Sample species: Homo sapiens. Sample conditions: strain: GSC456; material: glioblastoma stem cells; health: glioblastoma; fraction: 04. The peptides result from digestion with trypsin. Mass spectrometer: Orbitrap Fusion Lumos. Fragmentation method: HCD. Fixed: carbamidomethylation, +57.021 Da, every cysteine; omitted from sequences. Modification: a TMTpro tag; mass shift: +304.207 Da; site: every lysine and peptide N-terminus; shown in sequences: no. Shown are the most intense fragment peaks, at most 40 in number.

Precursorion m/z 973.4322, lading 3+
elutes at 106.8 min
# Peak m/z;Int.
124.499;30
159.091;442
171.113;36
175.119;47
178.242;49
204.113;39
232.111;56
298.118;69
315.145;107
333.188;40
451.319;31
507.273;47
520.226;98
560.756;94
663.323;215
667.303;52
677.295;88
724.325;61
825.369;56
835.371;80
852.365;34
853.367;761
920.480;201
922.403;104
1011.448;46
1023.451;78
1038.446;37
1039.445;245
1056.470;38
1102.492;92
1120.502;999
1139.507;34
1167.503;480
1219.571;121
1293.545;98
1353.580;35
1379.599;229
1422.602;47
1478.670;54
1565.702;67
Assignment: SDCGEWQWSVCVPTSGDCGLGTR
P(correct): 99%
Alternative assignments: none
Elemental formula: C115[13C]7H185N33[15N]2O42S3
Calculated monoisotopic mass: 2917.2754 Da
Bond coverage: 17 of 22
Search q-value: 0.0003
Precursor neutral mass: 2917.275 Da
Order taken from the database: S1-D2, G16-D17, C18-L20, G21-T22
Peak labels:
1120.50,y11
853.37,b5
1167.50,b7
159.09,Imm-W
1039.45,b6
1379.60,y13
663.32,y6
1219.57,y12
315.15,internal-WQ
922.40,y9
560.76,y11^2+
1102.49,y11-18
835.37,y8
1023.45,y10
1565.70,y15
724.33,b4
825.37,a5
1478.67,y14
667.30,b3
1422.60,b9-18
175.12,y1
507.27,b2
1011.45,a6
333.19,y3
171.11,internal-GL
1353.58,b8
1139.51,a7